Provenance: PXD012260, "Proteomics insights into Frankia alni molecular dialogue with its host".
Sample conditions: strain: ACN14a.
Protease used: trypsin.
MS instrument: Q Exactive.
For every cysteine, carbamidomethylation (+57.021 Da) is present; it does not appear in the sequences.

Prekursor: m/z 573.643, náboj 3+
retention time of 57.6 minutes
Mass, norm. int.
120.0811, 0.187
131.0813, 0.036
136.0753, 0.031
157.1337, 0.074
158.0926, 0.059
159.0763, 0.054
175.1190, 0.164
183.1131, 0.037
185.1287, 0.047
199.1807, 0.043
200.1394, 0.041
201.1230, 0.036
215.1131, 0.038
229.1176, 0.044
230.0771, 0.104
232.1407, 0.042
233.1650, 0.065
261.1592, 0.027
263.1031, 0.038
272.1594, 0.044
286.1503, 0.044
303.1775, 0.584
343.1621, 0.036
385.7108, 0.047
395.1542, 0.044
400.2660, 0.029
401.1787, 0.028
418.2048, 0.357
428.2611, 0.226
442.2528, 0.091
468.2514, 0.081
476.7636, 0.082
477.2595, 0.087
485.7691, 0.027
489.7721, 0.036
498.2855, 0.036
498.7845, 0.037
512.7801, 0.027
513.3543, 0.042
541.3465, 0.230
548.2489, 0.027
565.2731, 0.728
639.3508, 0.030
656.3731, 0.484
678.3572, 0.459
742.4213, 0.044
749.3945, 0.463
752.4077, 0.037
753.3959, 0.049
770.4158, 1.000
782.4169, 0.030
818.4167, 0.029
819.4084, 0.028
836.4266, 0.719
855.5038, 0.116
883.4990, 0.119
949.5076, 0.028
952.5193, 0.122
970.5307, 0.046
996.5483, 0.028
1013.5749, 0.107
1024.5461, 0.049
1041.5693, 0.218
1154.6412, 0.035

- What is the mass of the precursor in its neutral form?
  Take the m/z, subtract 1.00728, multiply what remains by 3, and you get 1717.907 Da.

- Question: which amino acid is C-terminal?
  Arginine, written R.

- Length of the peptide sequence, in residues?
  Peptide length = 16 residues.

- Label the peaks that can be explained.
  m/z 175.1190: y(1)
m/z 232.1407: y(2)
m/z 303.1775: y(3)
m/z 418.2048: y(4)
m/z 565.2731: y(5)
m/z 678.3572: y(6)
m/z 749.3945: y(7)
m/z 836.4266: y(8)
m/z 949.5076: y(9)
m/z 158.0926: b(3) 2+
m/z 428.2611: b(4)
m/z 541.3465: b(5)
m/z 656.3731: b(6)
m/z 770.4158: b(7)
m/z 385.7108: b(7) 2+
m/z 883.4990: b(8)
m/z 442.2528: b(8) 2+
m/z 970.5307: b(9)
m/z 485.7691: b(9) 2+
m/z 1041.5693: b(10)
m/z 215.1131: y(2)-NH3
m/z 286.1503: y(3)-NH3
m/z 401.1787: y(4)-NH3
m/z 548.2489: y(5)-NH3
m/z 818.4167: y(8)-H2O
m/z 639.3508: b(6)-NH3
m/z 752.4077: b(7)-H2O
m/z 753.3959: b(7)-NH3
m/z 952.5193: b(9)-H2O
m/z 476.7636: b(9)-H2O 2+
m/z 477.2595: b(9)-NH3 2+
m/z 1024.5461: b(10)-NH3
m/z 512.7801: b(10)-NH3 2+
m/z 400.2660: a(4)
m/z 513.3543: a(5)
m/z 742.4213: a(7)
m/z 855.5038: a(8)
m/z 1013.5749: a(10)
m/z 131.0813: internal TG-CO
m/z 157.1337: internal AL-CO
m/z 159.0763: internal TG
m/z 183.1131: internal LS-H2O
m/z 185.1287: internal AL
m/z 201.1230: internal LS
m/z 229.1176: internal LD
m/z 230.0771: internal DN
m/z 233.1650: internal LF-CO
m/z 261.1592: internal LF
m/z 263.1031: internal FD
m/z 272.1594: internal TGL
m/z 343.1621: internal LDN
m/z 120.0811: F immonium

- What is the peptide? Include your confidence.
  RTGLLDNLSALFDAGR
Certainty: 0.99

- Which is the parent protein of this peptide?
  Isochorismatase-like domain-containing protein (FRAAL3166, Q0RKZ5), residues 48 to 63.